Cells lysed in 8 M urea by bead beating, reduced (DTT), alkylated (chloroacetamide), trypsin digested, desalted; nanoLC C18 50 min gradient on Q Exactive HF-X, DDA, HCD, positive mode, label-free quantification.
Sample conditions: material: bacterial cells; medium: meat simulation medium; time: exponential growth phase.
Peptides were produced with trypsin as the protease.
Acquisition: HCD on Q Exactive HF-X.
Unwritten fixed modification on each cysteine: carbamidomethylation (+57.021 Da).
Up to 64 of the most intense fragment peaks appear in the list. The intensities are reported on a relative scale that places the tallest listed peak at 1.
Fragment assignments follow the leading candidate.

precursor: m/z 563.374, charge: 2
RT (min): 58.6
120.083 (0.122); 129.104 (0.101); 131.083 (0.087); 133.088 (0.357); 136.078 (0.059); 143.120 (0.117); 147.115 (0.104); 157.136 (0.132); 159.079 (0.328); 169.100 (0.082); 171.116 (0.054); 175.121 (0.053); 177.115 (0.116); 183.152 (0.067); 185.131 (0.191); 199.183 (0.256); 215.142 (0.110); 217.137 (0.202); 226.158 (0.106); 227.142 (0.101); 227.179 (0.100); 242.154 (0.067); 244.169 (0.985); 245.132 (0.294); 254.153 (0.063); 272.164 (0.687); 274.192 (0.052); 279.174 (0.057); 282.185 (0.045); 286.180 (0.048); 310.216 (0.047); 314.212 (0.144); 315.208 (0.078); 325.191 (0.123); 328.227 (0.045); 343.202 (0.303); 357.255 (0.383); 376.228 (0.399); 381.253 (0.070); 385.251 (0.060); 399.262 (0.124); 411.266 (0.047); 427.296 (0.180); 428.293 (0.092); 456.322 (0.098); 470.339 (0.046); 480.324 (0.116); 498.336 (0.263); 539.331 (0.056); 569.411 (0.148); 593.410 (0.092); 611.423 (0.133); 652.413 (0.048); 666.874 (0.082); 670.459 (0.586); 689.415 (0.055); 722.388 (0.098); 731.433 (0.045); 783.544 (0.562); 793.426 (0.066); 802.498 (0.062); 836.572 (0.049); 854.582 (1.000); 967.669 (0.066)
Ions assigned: 147.115 y1 +K | 244.169 y2 +P | 357.255 y3 +L | 456.322 y4 +V | 569.411 y5 +L | 670.459 y6 +T | 783.544 y7 +L | 854.582 y8 +A | 967.669 y9 +I | 159.079 b2 +TG | 272.164 b3 +I | 343.202 b4 +A | 129.104 y1-H2O | 226.158 y2-H2O | 227.142 y2-NH3 | 836.572 y8-H2O | 254.153 b3-H2O | 325.191 b4-H2O | 539.331 b6-H2O | 652.413 b7-H2O | 131.083 a2 | 315.208 a4 | 143.120 GI-CO internal | 157.136 IA-CO internal | 171.116 GI internal | 185.131 IA internal | 215.142 LT internal | 242.154 GIA internal | 286.180 ALT internal | 310.216 VLP internal | 314.212 TLV internal | 328.227 LTL internal | 427.296 LTLV internal
Possible identities:
  TGIALTLVLPK (confidence 99%)
Formula: C53H96N12O14; Calculated mass: 1124.7169 Da; Share of listed intensity explained: 66%; Backbone bonds with an ion: 9 of 10; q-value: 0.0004; From protein: ATP-dependent RNA helicase DbpA (dbpA, A0AAW8RGK3); Taxon: Carnobacterium divergens